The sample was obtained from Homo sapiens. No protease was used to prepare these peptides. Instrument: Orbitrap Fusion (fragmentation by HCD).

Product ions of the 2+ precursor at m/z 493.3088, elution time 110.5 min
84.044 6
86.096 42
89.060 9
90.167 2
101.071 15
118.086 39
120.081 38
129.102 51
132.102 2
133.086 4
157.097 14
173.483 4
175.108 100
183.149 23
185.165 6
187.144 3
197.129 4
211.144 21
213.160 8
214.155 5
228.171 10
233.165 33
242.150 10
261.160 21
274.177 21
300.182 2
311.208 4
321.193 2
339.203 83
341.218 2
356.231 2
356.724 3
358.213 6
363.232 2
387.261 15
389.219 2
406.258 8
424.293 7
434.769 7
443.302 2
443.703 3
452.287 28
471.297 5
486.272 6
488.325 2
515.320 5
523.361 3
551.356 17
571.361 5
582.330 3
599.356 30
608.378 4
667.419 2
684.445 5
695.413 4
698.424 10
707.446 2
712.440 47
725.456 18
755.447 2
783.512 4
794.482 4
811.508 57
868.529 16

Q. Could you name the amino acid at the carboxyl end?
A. V (valine).

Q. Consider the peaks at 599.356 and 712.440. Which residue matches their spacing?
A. Spacing 113.084 -> leucine or isoleucine (L/I), residue mass 113.084.

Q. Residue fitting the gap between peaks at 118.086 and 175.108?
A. Peak-to-peak difference 57.022; matches glycine (G), residue mass 57.021.

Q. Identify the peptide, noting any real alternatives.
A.
- FLPLQIVGV - 0.99

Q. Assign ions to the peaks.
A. 84.044 immonium Q-NH3, 86.096 immonium L/I, 101.071 immonium Q, 118.086 y1, 120.081 immonium F, 157.097 y2-H2O, 175.108 y2, 183.149 int(LP-CO), 185.165 int(IV-CO), 211.144 int(LP), 213.160 int(IV), 214.155 int(LQ-CO), 233.165 a2, 242.150 int(LQ), 261.160 b2, 274.177 y3, 339.203 int(PLQ), 341.218 int(QIV), 358.213 b3, 387.261 y4, 443.302 a4, 452.287 int(LPLQ), 471.297 b4, 515.320 y5, 551.356 int(PLQIV), 571.361 a5, 582.330 b5-NH3, 599.356 b5, 608.378 int(PLQIVG), 684.445 a6, 695.413 b6-NH3, 712.440 b6, 725.456 y7, 783.512 a7, 794.482 b7-NH3, 811.508 b7, 868.529 b8

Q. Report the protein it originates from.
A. Steryl-sulfatase (STS, P08842), residues 187 to 195.

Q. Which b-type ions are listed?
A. b2, b3, b4, b5, b6, b7 and b8.

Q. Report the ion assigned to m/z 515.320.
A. The peak at m/z 515.320 is assigned to y5, which represents the last 5 residues (QIVGV), charge 1+.

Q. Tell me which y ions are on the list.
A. y1, y2, y3, y4, y5 and y7.